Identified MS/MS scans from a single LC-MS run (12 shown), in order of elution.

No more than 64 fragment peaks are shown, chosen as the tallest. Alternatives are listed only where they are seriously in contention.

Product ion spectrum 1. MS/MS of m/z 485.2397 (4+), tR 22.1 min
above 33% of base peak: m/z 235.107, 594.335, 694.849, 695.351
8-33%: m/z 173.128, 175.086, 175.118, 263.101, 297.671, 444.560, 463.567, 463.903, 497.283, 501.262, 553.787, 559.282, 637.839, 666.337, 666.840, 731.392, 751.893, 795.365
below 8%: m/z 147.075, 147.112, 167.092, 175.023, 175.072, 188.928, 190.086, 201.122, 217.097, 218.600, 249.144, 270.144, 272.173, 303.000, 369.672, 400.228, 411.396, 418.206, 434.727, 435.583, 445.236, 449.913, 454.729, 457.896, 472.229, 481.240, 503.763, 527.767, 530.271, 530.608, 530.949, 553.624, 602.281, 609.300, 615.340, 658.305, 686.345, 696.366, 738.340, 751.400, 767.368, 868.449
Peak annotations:
175.118  y1 +R
400.228  y3 +PQ
497.283  y4 +P
249.144  y4^2+
594.335  y5 +P
297.671  y5^2+
731.392  y6 +H
868.449  y7 +H
434.727  y7^2+
553.787  y9^2+ +TH
666.337  y11^2+ +PQ
444.560  y11^3+
694.849  y12^2+ +G
463.567  y12^3+
501.262  y13^3+ +L
530.271  y14^3+ +S
559.282  y15^3+ +S
263.101  b2 +DF
609.300  y10-NH3^2+
235.107  a2
147.075  internal SS-CO
173.128  internal SL-CO
175.072  internal SS
201.122  internal SL
738.340  internal PQTHHH
463.903  y12^3+ M+1
530.608  y14^3+ M+1
666.840  y11^2+ M+1
695.351  y12^2+ M+1
Peptide: DFSSLGPQTHHHPPPQR 0.99

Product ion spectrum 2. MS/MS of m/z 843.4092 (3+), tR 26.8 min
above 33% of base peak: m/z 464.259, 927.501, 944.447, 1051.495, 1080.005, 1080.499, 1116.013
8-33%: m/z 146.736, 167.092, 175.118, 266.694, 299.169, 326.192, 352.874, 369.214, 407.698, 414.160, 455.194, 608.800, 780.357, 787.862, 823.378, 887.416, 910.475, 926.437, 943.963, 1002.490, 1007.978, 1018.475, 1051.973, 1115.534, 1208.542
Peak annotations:
175.118  y1 +R
927.501  y8
464.259  y8^2+
608.800  y11^2+ +SSD
787.862  y14^2+ +END
823.378  y15^2+ +A
887.416  y16^2+ +Q
943.963  y17^2+ +L
1007.978  y19^2+ +GA
1051.495  y20^2+ +S
1080.005  y21^2+ +G
1115.534  y22^2+ +A
299.169  b3 +IGQ
910.475  y8-NH3
1080.499  y21^2+ M+1
Peptide: IGQAGSGALQAENDSSDQSIRPNGR 0.90

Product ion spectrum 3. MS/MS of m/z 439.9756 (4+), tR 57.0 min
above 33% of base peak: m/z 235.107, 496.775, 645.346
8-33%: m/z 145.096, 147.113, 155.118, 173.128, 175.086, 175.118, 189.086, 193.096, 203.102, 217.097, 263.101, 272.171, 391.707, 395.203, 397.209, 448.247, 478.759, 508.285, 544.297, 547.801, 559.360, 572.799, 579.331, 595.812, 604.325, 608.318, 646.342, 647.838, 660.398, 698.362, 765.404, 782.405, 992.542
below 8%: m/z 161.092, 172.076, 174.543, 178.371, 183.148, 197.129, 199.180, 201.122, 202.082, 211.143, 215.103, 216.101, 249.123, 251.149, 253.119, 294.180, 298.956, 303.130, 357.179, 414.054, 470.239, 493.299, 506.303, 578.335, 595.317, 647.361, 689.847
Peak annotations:
175.118  y1 +R
395.203  y3 +GY
508.285  y4 +L
645.346  y5 +H
782.405  y6 +H
391.707  y6^2+
448.247  y7^2+ +L
992.542  y8 +P
496.775  y8^2+
604.325  y10^2+ +NT
647.838  y11^2+ +S
698.362  y12^2+ +T
263.101  b2 +DF
595.317  y10-H2O^2+
595.812  y10-NH3^2+
689.847  y12-NH3^2+
235.107  a2
161.092  internal TS-CO
173.128  internal VT-CO
183.148  internal PL-CO
189.086  internal TS
201.122  internal VT
202.082  internal SN
211.143  internal PL
251.149  internal LH
303.130  internal TSN
Peptide: DFVTSNTPLHHLGYR 0.99

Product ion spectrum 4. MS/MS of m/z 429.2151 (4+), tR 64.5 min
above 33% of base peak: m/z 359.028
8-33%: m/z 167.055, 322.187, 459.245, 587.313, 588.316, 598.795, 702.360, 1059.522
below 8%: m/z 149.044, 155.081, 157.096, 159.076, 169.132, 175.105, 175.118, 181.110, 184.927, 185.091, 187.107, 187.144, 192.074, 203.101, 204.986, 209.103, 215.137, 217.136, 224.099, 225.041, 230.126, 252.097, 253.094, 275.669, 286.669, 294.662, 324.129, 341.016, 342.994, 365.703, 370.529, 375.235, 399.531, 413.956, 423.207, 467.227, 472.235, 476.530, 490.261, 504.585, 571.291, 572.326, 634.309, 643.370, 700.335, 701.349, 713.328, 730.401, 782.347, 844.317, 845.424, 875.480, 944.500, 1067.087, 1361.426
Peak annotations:
175.118  y1 +R
322.187  y2 +F
459.245  y3 +H
230.126  y3^2+
572.326  y4 +L
286.669  y4^2+
643.370  y5 +A
730.401  y6 +S
365.703  y6^2+
845.424  y7 +D
944.500  y8 +V
1059.522  y9 +D
598.795  y10^2+ +H
399.531  y10^3+
634.309  y11^2+ +A
423.207  y11^3+
504.585  y13^3+ +LM
203.101  b2 +TT
185.091  b2-H2O
175.105  a2
324.129  internal AHD
Peptide: TTLMAHDVDSALHFR 0.99

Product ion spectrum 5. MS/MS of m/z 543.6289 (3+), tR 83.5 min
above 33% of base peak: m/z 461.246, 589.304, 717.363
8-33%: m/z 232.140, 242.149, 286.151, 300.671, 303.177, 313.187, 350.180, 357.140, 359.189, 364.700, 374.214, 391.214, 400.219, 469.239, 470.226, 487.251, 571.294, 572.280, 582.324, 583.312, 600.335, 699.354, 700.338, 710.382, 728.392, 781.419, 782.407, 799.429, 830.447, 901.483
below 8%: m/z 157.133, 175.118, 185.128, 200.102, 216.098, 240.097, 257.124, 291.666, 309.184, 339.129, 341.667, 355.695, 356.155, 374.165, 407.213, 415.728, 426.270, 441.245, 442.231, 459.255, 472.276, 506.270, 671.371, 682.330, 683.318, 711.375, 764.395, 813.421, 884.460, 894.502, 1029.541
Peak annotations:
175.118  y1 +R
232.140  y2 +G
303.177  y3 +A
374.214  y4 +A
461.246  y5 +S
589.304  y6 +Q
717.363  y7 +Q
359.189  y7^2+
830.447  y8 +L
415.728  y8^2+
901.483  y9 +A
1029.541  y10 +Q
216.098  b2 +QS
374.165  b4 +SA
487.251  b5 +L
600.335  b6 +L
728.392  b7 +Q
799.429  b8 +A
286.151  y3-NH3
571.294  y6-H2O
572.280  y6-NH3
699.354  y7-H2O
700.338  y7-NH3
350.180  y7-H2O^2+
813.421  y8-NH3
407.213  y8-NH3^2+
884.460  y9-NH3
506.270  y10-H2O^2+
356.155  b4-H2O
357.140  b4-NH3
469.239  b5-H2O
470.226  b5-NH3
582.324  b6-H2O
583.312  b6-NH3
710.382  b7-H2O
781.419  b8-H2O
782.407  b8-NH3
894.502  b9-H2O
459.255  a5
157.133  internal AL-CO
185.128  internal AL
200.102  internal QA
242.149  internal LQ
257.124  internal QQ
313.187  internal LQA
426.270  internal ALLQ
441.245  internal QALQ
Peptide: QSSALLQALQQSAAGR 0.99

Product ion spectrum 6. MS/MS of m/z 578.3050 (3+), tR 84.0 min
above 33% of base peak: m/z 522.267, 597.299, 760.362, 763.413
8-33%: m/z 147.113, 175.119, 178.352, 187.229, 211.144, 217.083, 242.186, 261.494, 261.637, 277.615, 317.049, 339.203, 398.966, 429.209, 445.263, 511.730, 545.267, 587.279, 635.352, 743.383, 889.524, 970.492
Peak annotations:
175.119  y1 +R
522.267  y4 +PSY
261.637  y4^2+
635.352  y5 +I
763.413  y6 +Q
597.299  b5
760.362  b6 +Y
429.209  b7^2+ +P
970.492  b8 +I
211.144  internal LP
339.203  internal PIQ
Peptide: RLPDDYPIQIPSYR 0.99

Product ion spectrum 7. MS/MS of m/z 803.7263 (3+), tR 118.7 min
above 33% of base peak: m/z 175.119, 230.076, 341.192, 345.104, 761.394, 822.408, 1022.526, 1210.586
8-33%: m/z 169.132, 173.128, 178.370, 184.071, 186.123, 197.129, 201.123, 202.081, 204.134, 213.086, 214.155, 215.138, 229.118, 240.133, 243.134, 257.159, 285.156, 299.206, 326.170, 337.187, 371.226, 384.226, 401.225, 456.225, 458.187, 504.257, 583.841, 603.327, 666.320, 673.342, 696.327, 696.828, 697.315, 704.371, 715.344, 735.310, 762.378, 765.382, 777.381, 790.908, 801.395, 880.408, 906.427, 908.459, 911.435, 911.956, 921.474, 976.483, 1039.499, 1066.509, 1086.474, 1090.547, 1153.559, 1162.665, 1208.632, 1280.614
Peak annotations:
204.134  y2 +GK
341.192  y3 +H
504.257  y4 +Y
603.327  y5 +V
704.371  y6 +T
761.394  y7 +G
908.459  y8 +F
1153.559  y11 +SGT
1210.586  y12 +G
790.908  y15^2+ +KEL
911.956  y17^2+ +EL
976.483  y18^2+ +E
1090.547  y20^2+ +DL
230.076  b2 +ND
345.104  b3 +D
458.187  b4 +L
186.123  y2-H2O
202.081  a2
371.226  internal ELK
Peptide: NDDLEELKELGSGTFGTVYHGK 0.99

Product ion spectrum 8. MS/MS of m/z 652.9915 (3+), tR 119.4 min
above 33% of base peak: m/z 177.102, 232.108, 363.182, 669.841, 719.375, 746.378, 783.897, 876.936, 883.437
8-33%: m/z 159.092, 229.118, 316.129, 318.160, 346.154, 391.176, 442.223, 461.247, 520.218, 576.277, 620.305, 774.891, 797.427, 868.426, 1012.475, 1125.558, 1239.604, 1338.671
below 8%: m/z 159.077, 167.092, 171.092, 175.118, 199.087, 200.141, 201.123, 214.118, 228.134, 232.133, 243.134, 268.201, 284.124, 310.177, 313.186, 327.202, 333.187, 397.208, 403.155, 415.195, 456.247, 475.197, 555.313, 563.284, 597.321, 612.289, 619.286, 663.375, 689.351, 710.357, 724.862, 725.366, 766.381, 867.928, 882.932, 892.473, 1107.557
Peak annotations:
175.118  y1 +R
1125.558  y10
563.284  y10^2+
1239.604  y11 +N
620.305  y11^2+
1338.671  y12 +V
669.841  y12^2+
783.897  y14^2+ +DL
1107.557  y10-H2O
774.891  y14-H2O^2+
442.223  internal DLVN
Peptide: DFQDLVNAHREIAGSER 0.90

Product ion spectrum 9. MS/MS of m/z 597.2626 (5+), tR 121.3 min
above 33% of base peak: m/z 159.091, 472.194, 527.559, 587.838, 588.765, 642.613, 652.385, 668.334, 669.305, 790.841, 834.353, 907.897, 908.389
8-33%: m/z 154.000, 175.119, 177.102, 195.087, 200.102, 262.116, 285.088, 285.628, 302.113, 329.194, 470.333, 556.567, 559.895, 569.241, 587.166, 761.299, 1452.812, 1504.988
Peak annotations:
175.119  y1 +R
761.299  y6
790.841  y13^2+
527.559  y13^3+
834.353  y14^2+ +S
556.567  y14^3+
907.897  y15^2+ +F
195.087  b2 +GH
472.194  b4 +NY
569.241  b5 +P
200.102  internal AQ
302.113  internal WD
159.091  immonium W
Peptide: GHNYPVWDAQFSPFGHYFASC(+57.02)SHDR 0.90

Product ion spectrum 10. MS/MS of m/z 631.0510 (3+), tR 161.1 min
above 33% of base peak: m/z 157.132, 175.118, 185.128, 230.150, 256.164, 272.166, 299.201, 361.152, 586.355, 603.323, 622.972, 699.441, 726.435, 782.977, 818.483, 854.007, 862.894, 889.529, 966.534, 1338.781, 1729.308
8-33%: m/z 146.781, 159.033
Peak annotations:
586.355  y6
699.441  y7 +L
1338.781  y12
726.435  y13^2+ +I
782.977  y14^2+ +I
818.483  y15^2+ +A
854.007  y16^2+ +A
889.529  y17^2+ +A
185.128  b2 +IA
256.164  b3 +A
157.132  a2
Peptide: IAAAIIELFHLLPLAASK 0.90

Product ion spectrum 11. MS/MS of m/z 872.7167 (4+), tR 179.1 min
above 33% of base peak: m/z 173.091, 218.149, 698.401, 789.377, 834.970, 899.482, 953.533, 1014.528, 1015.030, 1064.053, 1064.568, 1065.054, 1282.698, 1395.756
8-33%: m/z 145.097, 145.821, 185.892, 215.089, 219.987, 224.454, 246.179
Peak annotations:
218.149  y2 +AK
953.533  y9
1282.698  y12 +SEL
698.401  y13^2+ +I
834.970  y16^2+ +SSV
899.482  y17^2+ +E
1014.528  y19^2+ +TE
1064.053  y20^2+ +V
173.091  b2 +TA
789.377  b8-H2O
145.097  a2
1015.030  y19^2+ M+1
Peptide: TATDFAISLLQSLVTEESSVISELHSLVDALAK 0.90

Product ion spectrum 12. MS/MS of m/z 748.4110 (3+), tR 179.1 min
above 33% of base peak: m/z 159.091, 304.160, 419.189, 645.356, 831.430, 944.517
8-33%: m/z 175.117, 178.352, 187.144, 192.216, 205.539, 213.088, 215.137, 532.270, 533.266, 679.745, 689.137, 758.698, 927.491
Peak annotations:
175.117  y1 +R
304.160  y2 +E
419.189  y3 +D
532.270  y4 +L
645.356  y5 +L
831.430  y6 +W
944.517  y7 +L
927.491  y7-NH3
187.144  internal TL-CO
215.137  internal TL
159.091  immonium W
Peptide: EGTLESLITELLLWLLDER 0.90

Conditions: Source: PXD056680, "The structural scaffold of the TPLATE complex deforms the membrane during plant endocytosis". The specimen is from Arabidopsis thaliana. Purified TPLATE complex crosslinked with DSSO in solution, reduced, alkylated, Trypsin/LysC digested; nanoLC on 50 cm μPAC C18 column, Orbitrap Fusion Lumos data-dependent acquisition with stepped HCD. Protein digestion was performed with trypsin.